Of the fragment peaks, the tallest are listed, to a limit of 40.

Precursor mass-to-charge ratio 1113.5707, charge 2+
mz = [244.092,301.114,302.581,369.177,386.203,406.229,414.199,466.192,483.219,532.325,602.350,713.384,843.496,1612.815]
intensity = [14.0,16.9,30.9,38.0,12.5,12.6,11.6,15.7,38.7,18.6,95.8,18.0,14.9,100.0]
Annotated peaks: 406.229 [y4], 602.350 [y6], 843.496 [y8], 1612.815 [y15], 244.092 [b2], 301.114 [b3], 414.199 [b4], 713.384 [y7-NH3], 483.219 [b5-H2O], 386.203 [a4]
Ranked matches:
1) QDGISIPSSYTSFLQPVTASK: strong
Formula: C99H156N24O34; Calculated mass: 2225.1216 Da; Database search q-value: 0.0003; Protein match: Protein arginine N-methyltransferase (KK1_003470, A0A151SR51); Neutral mass: 2225.127 Da; Order taken from the database: Q1-D2, S5-I6, P7-F13, L14-Q15, P16-V17, T18-K21

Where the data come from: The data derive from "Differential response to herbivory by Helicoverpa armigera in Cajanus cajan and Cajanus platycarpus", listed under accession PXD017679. Sample origin: Cajanus cajan. Sample details: material: leaf. Proteins were digested with trypsin. Analysis was carried out on Q Exactive HF.